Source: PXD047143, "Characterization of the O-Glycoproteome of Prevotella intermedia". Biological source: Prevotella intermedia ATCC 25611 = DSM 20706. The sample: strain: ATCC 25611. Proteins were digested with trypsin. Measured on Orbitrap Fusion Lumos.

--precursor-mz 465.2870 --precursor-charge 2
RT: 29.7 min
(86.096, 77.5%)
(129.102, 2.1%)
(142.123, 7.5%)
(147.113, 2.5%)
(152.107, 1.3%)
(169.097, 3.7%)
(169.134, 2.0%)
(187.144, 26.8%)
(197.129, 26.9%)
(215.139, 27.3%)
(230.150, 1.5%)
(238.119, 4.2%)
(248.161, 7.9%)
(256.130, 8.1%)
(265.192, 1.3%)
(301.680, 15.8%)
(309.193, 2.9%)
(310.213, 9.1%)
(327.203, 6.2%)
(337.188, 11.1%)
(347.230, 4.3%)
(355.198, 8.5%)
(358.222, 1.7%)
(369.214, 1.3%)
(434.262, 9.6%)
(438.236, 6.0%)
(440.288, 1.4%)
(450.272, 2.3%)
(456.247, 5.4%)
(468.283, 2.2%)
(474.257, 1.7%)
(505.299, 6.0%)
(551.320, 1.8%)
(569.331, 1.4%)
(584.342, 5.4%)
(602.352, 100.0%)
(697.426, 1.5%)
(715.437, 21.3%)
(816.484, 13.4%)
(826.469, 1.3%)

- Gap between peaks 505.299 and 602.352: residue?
  That is a gap of 97.053, so it matches proline (P) (residue mass 97.053).

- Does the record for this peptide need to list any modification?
  No reportable modification.

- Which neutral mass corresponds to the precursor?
  Computed: 928.559 Da. Method: (m/z − 1.00728) × 2.

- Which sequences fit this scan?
  ITIPASVTK (0.99)

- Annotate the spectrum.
  147.113: y1 | 248.161: y2 | 347.230: y3 | 434.262: y4 | 505.299: y5 | 602.352: y6 | 301.680: y6(2+) | 715.437: y7 | 358.222: y7(2+) | 816.484: y8 | 215.139: b2 | 129.102: y1-18 | 230.150: y2-18 | 584.342: y6-18 | 697.426: y7-18 | 197.129: b2-18 | 310.213: b3-18 | 187.144: a2 | 169.097: int. PA | 238.119: int. PAS-18 | 256.130: int. PAS | 355.198: int. PASV | 369.214: int. IPAS | 456.247: int. PASVT | 86.096: immonium L/I

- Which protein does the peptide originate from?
  Cell surface protein (CUC04_01265, A0A2G9IEI3), residues 207 to 215 (not unique: other genes encoding it, 1).

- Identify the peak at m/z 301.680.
  The ion y6(2+) accounts for m/z 301.680: the last 6 residues (PASVTK), charge 2+.